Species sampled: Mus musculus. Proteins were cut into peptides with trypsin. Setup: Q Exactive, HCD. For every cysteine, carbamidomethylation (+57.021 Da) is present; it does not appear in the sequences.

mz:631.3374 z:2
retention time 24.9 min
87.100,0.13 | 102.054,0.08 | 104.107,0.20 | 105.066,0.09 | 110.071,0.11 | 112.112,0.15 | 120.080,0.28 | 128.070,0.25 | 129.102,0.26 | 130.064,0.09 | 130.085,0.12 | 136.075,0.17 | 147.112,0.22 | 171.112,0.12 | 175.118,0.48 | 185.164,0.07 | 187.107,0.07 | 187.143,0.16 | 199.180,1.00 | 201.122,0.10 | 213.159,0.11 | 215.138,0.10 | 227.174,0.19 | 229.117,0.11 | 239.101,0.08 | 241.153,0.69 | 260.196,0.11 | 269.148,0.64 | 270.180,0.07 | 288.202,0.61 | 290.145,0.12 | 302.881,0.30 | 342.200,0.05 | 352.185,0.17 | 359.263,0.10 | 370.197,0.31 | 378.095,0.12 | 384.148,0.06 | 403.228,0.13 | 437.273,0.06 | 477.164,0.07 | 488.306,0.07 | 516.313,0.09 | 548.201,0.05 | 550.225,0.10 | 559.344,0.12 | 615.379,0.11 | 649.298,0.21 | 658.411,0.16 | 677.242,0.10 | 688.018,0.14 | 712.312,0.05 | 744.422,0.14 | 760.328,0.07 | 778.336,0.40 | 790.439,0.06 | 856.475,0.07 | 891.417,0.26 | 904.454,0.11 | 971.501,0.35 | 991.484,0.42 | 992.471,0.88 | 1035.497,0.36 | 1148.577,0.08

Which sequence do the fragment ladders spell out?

The precursor ion (m/z 631.3374, charge 2+) has a neutral mass of 1260.660 Da.

The y series is read from the C-terminus and starts from water plus a proton (19.018):
y1 147.112: +128.094 = K
y2 260.196: +113.084 = L/I
y3 359.263: +99.067 = V
y4 488.306: +129.043 = perhaps E
y5 559.344: +71.038 = A
y6 658.411: +99.067 = V
y? 1035.497: +377.086 = an unresolved gap
y? 1148.577: +113.080 = L/I
From the last y ion to the intact peptide (MH+): 113.09 = L/I

Starting from a proton (1.007), the b series reads from the N-terminus:
b2 227.174: +226.167 = perhaps L/I + L/I
b3 342.200: +115.026 = D

Between the cleavages of b 342.200 and y 658.411, by the precursor mass: 262.06 = tentatively D + M(+15.99), or M + M, order unknown

Reading, N- to C-terminus: LLD<262.06>VA<129.043>VLK (unresolved stretches are given as masses). Mass does not tell L from I, so L stands for either.

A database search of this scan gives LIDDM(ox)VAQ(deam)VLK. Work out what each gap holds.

The gap of 262.06 is DM(ox), calculated 262.062.
The gap of 129.043 is Q(deam), calculated 129.043.
The peptide's calculated mass is 1260.664 Da.

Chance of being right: 0.99
Fragment annotation: y1 147.112, y2 260.196, y3 359.263, y4 488.306, y5 559.344, y6 658.411, y7 2+ 403.228, y9 1035.497, y10 1148.577, b2 227.174, b3 342.200, y1-H2O 129.102, y1-NH3 130.085, y8-CH4SO 856.475, y9-CH4SO 971.501, a2 199.180, internal DDM(ox) 378.095, internal DDM(ox)V 477.164